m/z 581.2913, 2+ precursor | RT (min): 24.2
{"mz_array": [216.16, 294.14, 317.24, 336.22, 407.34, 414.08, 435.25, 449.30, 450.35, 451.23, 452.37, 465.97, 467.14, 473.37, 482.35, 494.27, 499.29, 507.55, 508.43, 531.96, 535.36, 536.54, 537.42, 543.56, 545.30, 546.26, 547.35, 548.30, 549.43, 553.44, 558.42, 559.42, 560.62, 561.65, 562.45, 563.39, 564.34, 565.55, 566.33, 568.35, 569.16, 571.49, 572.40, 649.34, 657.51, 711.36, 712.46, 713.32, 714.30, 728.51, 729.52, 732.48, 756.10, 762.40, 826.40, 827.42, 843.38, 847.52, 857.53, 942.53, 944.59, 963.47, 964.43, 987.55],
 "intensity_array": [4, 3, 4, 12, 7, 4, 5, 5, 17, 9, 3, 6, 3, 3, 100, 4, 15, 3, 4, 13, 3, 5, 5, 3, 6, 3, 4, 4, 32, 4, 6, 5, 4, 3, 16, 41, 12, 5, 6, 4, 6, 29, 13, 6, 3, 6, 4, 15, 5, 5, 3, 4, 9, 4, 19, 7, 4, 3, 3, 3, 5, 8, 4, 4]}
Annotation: b3 = 336.22 | b4 = 449.30 | y3 = 451.23 | y3 13C = 452.37 | y7^2 = 482.35 | y8^2 = 531.96 | y4-H2O = 548.30 | y4 = 566.33 | a5 = 568.35 | b6 = 711.36 | y5 = 713.32 | y5 13C = 714.30 | y6 = 826.40 | y6 13C = 827.42 | y7 = 963.47 | y7 13C = 964.43 | b8 = 987.55
Proposed sequence: VVHIM[Oxidation]DFQ[Deamidated]R
Conf.: high, 95%
Other possibilities: -
Mods: oxidation on M5 and deamidation on Q8 | Calculated monoisotopic mass: 1160.5648 Da | Precursor mass error: +2.8 ppm | Matched intensity: 40% | Bond coverage: 7 of 8 | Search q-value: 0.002 | Protein's organism: Homo sapiens | Precursor neutral mass: 1160.568 Da | Order taken from the database: F7-Q8

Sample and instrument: The material is from Homo sapiens. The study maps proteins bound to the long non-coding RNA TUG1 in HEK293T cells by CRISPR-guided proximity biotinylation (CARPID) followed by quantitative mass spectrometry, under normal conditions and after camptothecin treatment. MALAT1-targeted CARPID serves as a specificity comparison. The sample: strain: HEK293T; material: cells; treatment: bait: MALAT1-targeting guide RNA; method: CARPID proximity labelling, LC-MS/MS. Proteolysis was carried out with trypsin. Low-resolution MS/MS; allow 0.5 m/z on fragment masses.